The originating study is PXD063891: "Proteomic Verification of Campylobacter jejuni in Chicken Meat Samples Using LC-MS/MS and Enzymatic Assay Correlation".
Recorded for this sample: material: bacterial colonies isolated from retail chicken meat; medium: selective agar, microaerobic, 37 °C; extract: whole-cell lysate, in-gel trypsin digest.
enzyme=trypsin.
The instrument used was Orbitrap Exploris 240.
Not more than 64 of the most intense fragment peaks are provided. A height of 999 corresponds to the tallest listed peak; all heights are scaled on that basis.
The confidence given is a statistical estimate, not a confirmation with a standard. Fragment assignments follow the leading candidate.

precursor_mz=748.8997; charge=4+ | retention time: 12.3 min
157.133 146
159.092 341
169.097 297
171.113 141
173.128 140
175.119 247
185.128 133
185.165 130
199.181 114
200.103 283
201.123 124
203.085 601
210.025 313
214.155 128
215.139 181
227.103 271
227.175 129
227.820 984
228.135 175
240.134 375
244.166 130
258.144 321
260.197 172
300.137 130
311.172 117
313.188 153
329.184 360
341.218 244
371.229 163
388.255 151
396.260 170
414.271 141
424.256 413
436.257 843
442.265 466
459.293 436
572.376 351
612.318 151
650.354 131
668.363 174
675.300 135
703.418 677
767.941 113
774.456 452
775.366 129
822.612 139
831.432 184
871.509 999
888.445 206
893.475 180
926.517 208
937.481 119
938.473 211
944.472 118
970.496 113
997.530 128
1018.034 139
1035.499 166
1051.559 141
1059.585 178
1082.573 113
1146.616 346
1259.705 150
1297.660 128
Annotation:
m/z 260.197: y(2) +LK
m/z 388.255: y(3) +Q
m/z 459.293: y(4) +A
m/z 572.376: y(5) +L
m/z 703.418: y(6) +M
m/z 774.456: y(7) +A
m/z 871.509: y(8) +P
m/z 436.257: y(8)++
m/z 1059.585: y(10) +ST
m/z 1146.616: y(11) +S
m/z 1259.705: y(12) +I
m/z 767.941: y(14)++ +FK
m/z 258.144: b(2) +EK
m/z 329.184: b(3) +A
m/z 442.265: b(4) +I
m/z 668.363: b(6) +PE
m/z 831.432: b(7) +Y
m/z 888.445: b(8) +G
m/z 371.229: y(3)-NH3
m/z 240.134: b(2)-H2O
m/z 311.172: b(3)-H2O
m/z 424.256: b(4)-H2O
m/z 650.354: b(6)-H2O
m/z 414.271: a(4)
m/z 157.133: int. AI-CO
m/z 169.097: int. PA
m/z 171.113: int. GL
m/z 173.128: int. IS-CO
m/z 185.128: int. AI
m/z 200.103: int. AQ
m/z 201.123: int. IS
m/z 203.085: int. AM
m/z 227.103: int. PE
m/z 228.135: int. NI
m/z 300.137: int. PAM
m/z 313.188: int. LAQ
m/z 612.318: int. PAMLAQ
m/z 675.300: int. PEYGLD
Candidates:
#1 EKAIPEYGLDNIDFKISSTPAMLAQLK, probability 0.99
Modifications: none
Elemental formula: C135H218N32O42S
Intensity explained: 68%
Residues the ladder does not order: E1-K2, P5-E6, L9-D13, F14-K15, S18-T19, L26-K27